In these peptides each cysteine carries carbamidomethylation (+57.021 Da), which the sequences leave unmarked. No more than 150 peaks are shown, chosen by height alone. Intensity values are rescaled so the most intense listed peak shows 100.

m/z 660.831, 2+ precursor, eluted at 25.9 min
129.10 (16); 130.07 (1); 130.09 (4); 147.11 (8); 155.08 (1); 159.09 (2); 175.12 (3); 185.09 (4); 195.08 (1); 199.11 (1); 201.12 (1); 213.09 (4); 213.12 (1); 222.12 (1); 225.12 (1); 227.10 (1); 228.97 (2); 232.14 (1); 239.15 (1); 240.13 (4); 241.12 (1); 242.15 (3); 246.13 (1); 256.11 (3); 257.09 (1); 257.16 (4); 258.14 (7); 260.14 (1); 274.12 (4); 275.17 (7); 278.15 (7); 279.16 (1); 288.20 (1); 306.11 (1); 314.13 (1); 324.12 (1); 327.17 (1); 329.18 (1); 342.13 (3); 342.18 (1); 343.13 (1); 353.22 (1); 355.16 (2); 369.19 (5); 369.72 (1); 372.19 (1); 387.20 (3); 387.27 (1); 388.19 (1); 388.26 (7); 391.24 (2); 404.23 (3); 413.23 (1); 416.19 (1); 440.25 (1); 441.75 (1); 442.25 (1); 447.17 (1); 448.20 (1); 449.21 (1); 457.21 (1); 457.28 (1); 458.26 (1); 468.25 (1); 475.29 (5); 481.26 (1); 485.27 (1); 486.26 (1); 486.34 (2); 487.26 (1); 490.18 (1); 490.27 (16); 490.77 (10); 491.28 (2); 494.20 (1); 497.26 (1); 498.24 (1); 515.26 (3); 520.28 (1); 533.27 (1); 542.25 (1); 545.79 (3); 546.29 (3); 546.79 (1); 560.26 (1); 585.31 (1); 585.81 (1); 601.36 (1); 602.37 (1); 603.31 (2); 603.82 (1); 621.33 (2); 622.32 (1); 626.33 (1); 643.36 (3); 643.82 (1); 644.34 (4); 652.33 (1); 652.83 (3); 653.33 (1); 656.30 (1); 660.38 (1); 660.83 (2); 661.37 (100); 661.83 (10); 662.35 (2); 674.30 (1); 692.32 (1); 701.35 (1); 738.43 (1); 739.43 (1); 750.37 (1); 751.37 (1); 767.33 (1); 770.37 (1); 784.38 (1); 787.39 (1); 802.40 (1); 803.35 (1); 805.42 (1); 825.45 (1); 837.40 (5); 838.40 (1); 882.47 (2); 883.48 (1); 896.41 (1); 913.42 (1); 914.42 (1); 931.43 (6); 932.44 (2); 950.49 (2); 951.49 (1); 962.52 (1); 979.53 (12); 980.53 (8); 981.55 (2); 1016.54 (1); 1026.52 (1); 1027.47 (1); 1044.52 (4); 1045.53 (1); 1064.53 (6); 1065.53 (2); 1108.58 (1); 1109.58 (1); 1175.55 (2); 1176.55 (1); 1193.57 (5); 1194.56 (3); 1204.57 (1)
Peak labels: 175.12 is y1; 288.20 is y2; 387.27 is y3; 486.34 is y4; 601.36 is y5; 738.43 is y6; 369.72 is y6^2; 825.45 is y7; 413.23 is y7^2; 882.47 is y8; 441.75 is y8^2; 979.53 is y9; 490.27 is y9^2; 1108.58 is y10; 603.31 is y11^2; 213.09 is b2; 342.13 is b3; 404.23 is y7-H2O^2; 962.52 is y9-NH3; 481.26 is y9-H2O^2; 545.79 is y10-H2O^2; 195.08 is b2-H2O; 324.12 is b3-H2O; 185.09 is a2; 314.13 is a3; 652.33 is precursor-NH3^2; 660.83 is precursor^2; 343.13 is b3 13C; 442.25 is y8^2 13C; 490.77 is y9^2 13C; 491.28 is y9^2 13C2; 546.29 is y10-H2O^2 13C; 546.79 is y10-H2O^2 13C2; 602.37 is y5 13C; 603.82 is y11^2 13C; 739.43 is y6 13C; 980.53 is y9 13C; 1109.58 is y10 13C
Hits:
1. DPEPGSHDVVIR | 99%
Mods: none; Chemical formula: C56H89N17O20; Intensity explained: 23%; Backbone bonds with an ion: 11 of 11; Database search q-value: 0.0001; Order not shown by the fragments: none

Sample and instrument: Recorded for this sample: organism: Metallosphaera javensis; material: whole cells; treatment: none (host monoculture). Digest: trypsin. Instrument used: Orbitrap Exploris 480. Fragmentation used: HCD.